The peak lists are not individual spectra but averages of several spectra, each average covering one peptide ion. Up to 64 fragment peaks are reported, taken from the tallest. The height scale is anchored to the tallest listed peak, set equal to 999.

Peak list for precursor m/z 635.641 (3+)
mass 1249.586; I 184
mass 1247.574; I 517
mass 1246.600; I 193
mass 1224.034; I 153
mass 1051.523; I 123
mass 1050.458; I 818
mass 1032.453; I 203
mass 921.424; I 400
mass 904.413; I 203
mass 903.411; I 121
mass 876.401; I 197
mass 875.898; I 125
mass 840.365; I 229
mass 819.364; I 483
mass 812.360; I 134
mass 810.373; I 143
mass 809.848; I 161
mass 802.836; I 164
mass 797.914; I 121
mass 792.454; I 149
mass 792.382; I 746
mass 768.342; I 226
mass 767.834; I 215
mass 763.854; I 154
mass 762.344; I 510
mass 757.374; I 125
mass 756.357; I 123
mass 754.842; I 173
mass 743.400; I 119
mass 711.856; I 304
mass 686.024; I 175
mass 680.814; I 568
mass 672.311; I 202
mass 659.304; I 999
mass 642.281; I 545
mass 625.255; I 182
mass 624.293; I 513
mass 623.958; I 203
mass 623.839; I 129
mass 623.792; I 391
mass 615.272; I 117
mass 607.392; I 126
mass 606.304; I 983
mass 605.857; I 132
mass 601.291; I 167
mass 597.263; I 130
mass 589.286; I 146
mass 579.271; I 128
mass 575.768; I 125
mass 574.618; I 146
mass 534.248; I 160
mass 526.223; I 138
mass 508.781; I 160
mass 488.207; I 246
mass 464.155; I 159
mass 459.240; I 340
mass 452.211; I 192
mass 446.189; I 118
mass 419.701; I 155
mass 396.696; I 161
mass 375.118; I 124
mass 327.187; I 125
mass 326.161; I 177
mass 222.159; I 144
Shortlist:
#1 GPLNYNPVEEWFFHR (confidence 99%)
Elemental formula: C91H121N23O23 | Explained intensity: 59%
Peak identities:
| m/z | ion |
|---|---|
| 326.16 | internal PVE |
| 396.70 | y5^2+ |
| 452.21 | y6-H2O^2+ |
| 459.24 | y3 |
| 589.29 | y4-NH3 |
| 606.30 | y4 |
| 615.27 | y9-NH3^2+ |
| 623.79 | y9^2+ |
| 624.29 | y9^2+ M+1 |
| 642.28 | b6-NH3 |
| 659.30 | b6 |
| 672.31 | y10-NH3^2+ |
| 680.81 | y10^2+ |
| 756.36 | b7 |
| 762.34 | y11^2+ |
| 792.38 | y5 |
| 810.37 | y12-H2O^2+ |
| 819.36 | y12^2+ |
| 875.90 | y13^2+ |
| 876.40 | y13^2+ M+1 |
| 903.41 | y6-H2O |
| 921.42 | y6 |
| 1032.45 | y7-H2O |
| 1050.46 | y7 |
| 1246.60 | y9 |

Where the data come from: In terms of species, the sample is from Zea mays. Ions fragmented via CID.